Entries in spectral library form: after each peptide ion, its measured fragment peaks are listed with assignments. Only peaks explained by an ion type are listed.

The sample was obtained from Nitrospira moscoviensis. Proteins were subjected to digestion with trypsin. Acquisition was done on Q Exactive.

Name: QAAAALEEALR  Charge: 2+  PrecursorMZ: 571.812
84.045=18 <imm. E-18>
86.097=100 <imm. L/I>
101.071=20 <a1>
102.055=9 <imm. E>
158.092=11 <y1-17>
172.108=11 <a2>
175.118=37 <y1>
182.092=17 <b2-18>
200.101=10 <b2>
254.112=13 <b3-17>
325.149=15 <b4-17>
359.242=9 <y3>
563.292=8 <p-17(2+)>
617.324=16 <y5>
730.398=23 <y6>
801.435=21 <y7>
943.510=14 <y9>
Probability correct: 0.99

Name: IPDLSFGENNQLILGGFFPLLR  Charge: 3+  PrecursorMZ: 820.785
175.119=30 <y1>
183.150=7 <a2>
187.072=15 <internal GE>
201.124=7 <internal LS>
211.144=11 <b2>
213.088=9 <internal PD>
228.135=10 <internal LGG>
229.094=9 <internal NN>
326.170=14 <b3>
481.313=15 <y4-17>
498.341=24 <y4>
526.290=11 <b5>
645.412=13 <y5>
655.352=7 <b6-18>
673.353=11 <b6>
792.475=10 <y6>
849.502=33 <y7>
859.425=15 <b8>
906.521=100 <y8>
973.464=15 <b9>
1019.607=62 <y9>
1087.503=7 <b10>
1132.691=24 <y10>
1198.542=11 <b11-17>
1215.561=23 <b11>
1328.653=7 <b12>
Probability correct: 0.95